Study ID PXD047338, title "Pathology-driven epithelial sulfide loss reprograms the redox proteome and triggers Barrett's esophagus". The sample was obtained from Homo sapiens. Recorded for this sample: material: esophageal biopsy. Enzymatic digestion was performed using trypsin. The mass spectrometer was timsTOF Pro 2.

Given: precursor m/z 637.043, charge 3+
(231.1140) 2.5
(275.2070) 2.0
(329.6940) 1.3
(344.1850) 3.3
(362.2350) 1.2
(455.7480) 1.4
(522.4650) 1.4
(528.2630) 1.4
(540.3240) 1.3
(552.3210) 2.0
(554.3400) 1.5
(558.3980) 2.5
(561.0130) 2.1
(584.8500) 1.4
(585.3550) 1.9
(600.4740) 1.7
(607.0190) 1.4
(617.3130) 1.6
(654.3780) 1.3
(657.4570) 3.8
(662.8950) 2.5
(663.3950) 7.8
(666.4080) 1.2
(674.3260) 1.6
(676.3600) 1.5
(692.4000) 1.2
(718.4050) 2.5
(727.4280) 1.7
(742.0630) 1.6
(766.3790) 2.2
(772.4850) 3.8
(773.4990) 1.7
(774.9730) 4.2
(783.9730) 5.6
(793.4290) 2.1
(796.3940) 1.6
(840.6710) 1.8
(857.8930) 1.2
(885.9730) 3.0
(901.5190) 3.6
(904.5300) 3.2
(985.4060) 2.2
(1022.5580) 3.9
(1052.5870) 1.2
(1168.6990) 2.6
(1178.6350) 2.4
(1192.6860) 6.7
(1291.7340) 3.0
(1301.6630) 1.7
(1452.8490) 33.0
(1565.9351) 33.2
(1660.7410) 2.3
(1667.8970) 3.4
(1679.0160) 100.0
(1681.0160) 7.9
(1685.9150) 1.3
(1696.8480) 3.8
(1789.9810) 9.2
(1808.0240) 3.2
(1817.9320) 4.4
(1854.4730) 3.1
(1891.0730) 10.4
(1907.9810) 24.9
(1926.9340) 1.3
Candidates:
- TELLQRPGIEDVAVLKK: 99%
Modifications: none | Molecular formula: C85H149N23O26 | Calculated monoisotopic mass: 1908.1044 Da | Bonds covered: 11 of 16 | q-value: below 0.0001 | Measured neutral mass: 1908.107 Da
Peak annotations: y_2 = 275.2070, b_3 = 344.1850, y_5 = 558.3980, y_11 2+ = 584.8500, y_11 2+ isotope = 585.3550, y_12-NH3 2+ = 654.3780, y_6 = 657.4570, y_12 2+ = 662.8950, b_12 2+ = 676.3600, y_13-NH3 2+ = 718.4050, y_7 = 772.4850, y_14-NH3 2+ = 774.9730, y_8 = 901.5190, y_16 2+ = 904.5300, y_11 = 1168.6990, y_13 = 1452.8490, y_14 = 1565.9351, y_15 = 1679.0160